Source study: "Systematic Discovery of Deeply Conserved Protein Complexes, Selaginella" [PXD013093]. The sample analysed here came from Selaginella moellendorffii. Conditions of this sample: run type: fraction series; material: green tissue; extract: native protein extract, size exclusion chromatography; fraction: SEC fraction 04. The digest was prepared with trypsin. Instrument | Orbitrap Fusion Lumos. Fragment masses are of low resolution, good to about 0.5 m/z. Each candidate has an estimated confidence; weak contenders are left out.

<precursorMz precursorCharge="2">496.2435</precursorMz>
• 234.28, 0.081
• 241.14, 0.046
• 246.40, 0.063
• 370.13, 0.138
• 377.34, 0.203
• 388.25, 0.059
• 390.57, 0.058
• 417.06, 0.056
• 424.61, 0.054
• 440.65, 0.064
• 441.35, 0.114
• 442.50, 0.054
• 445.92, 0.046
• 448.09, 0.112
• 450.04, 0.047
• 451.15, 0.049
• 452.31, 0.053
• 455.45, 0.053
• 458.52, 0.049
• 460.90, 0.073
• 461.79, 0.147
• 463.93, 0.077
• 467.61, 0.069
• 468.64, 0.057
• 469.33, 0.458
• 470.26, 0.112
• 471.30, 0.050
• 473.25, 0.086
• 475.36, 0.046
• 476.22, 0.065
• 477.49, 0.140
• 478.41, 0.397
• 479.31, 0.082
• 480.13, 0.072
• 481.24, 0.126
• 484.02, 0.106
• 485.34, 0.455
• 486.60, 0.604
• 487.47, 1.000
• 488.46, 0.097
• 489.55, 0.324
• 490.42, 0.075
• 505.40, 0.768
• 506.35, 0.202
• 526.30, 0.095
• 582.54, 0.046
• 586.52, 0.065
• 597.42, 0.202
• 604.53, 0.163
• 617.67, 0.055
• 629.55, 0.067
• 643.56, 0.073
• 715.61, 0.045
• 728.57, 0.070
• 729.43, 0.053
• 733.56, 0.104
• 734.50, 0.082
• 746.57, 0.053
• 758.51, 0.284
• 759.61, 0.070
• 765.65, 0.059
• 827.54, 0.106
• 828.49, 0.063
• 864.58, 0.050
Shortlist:
* EEEVGAMVK: near certain
Modified residues: none
Theoretical neutral mass: 990.4692 Da
Explained intensity: 42%
Bond coverage: 5 of 8
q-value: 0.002
Measured neutral mass: 990.472 Da
Residues the ladder does not order: G5-A6, V8-K9
Labelled peaks: b2-H2O 241.14; y2 246.40; y3 377.34; b3 388.25; b4-H2O 469.33; b4-H2O M+1 470.26; precursor-H2O++ 487.47; y5 505.40; y5 M+1 506.35; b5-H2O 526.30; b6-H2O 597.42; y6 604.53; y7 733.56; b7 746.57; b8-H2O 827.54; b8-H2O M+1 828.49